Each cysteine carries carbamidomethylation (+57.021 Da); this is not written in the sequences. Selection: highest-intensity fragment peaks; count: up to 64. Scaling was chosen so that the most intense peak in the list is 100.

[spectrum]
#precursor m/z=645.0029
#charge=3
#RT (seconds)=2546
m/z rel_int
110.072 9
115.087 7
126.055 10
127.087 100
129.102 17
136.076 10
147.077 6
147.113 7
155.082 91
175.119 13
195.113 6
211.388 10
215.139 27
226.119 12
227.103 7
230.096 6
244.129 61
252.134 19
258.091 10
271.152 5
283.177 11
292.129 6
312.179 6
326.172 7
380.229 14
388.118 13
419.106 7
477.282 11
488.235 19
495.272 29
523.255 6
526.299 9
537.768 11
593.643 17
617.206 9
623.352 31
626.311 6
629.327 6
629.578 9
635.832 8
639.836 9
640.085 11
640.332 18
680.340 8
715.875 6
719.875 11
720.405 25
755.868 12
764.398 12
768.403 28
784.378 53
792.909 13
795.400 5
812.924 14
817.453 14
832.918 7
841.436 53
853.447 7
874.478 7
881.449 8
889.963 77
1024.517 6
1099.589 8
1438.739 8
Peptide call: GPPPPGQPKN[Deamidated]GGQPPPGQPK
P(correct): 70%
Other candidates: GPPPPGQ[Deamidated]PKNGGQPPPGQPK, probability 10%; GPPPPGQPKNGGQ[Deamidated]PPPGQPK, probability 10%
Peak identities (best match):
127.09: a2
155.08: b2
889.96: y18^2
244.13: int KN[Deamidated]
841.44: y17^2
623.35: y6
720.41: y7
252.13: b3
129.10: y1-H2O
593.64: y18^3
792.91: y16^2
226.12: int QP
526.30: y5
881.45: y18-NH3^2
147.11: y1
832.92: y17-NH3^2
312.18: y6^2
195.11: int PP
715.88: y14^2

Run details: organism=Homo sapiens. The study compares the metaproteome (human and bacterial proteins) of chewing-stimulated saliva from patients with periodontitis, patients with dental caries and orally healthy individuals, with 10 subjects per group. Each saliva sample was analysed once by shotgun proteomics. For these spectra the fragmentation method was HCD.